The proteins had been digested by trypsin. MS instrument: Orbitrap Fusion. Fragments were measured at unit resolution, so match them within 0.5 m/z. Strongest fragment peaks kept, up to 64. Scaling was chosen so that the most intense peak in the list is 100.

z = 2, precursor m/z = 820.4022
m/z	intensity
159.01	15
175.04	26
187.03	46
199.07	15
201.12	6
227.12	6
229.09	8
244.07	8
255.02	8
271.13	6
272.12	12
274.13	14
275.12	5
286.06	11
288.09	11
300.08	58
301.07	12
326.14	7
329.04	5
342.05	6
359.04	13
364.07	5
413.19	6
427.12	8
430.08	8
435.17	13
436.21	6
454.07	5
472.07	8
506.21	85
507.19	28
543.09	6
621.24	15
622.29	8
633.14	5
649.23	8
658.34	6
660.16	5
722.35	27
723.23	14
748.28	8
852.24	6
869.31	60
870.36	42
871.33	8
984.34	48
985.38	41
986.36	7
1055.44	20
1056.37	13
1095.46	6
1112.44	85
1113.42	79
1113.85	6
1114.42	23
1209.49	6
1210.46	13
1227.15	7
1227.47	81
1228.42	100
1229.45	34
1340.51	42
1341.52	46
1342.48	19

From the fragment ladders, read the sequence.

A neutral mass of 1638.790 Da follows from the precursor at m/z 820.4022 with charge 2+.

y series | from C-terminus | start H2O + H+ (19.018):
y1 175.04: +156.02 = R
y2 288.09: +113.05 = L/I
y3 435.17: +147.08 = F
y4 506.21: +71.04 = A
y5 621.24: +115.03 = D
y6 722.35: +101.11 = T
y7 869.31: +146.96 = F
y8 984.34: +115.03 = D
y9 1055.44: +71.10 = A
y10 1112.44: +57.00 = G
y11 1227.47: +115.03 = D
y12 1340.51: +113.04 = L/I
Remaining mass between the last y ion and MH+: 299.29 = possibly L/I + W (order not shown)

Beginning at a proton (1.007), read the b ions from the N-terminus:
b(n) 187.03: +186.02 = possibly W, or A + D, or E + G, or S + V (order not shown)
b(n) 300.08: +113.05 = L/I
b(n) 413.19: +113.11 = L/I

What the steps support is <186.02>LLDGADFTDAFLR; they leave the rest open. Any L could be I.

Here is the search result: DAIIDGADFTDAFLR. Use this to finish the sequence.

DA weighs 186.064, for the gap of 186.02.
The whole peptide comes to 1638.789 Da, against 1638.790 measured.

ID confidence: secure, 99%
What each peak is: a2 (159.01), y1 (175.04), b2 (187.03), y2-NH3 (271.13), a3 (272.12), y2 (288.09), b3 (300.08), b4 (413.19), y3 (435.17), y4 (506.21), y4 M+1 (507.19), y5 (621.24), y5 M+1 (622.29), y6 (722.35), y6 M+1 (723.23), y7 (869.31), y7 M+1 (870.36), y8 (984.34), y9 (1055.44), y9 M+1 (1056.37), y10-NH3 (1095.46), y10 (1112.44), y11-H2O (1209.49), y11-NH3 (1210.46), y11 (1227.47), y12 (1340.51)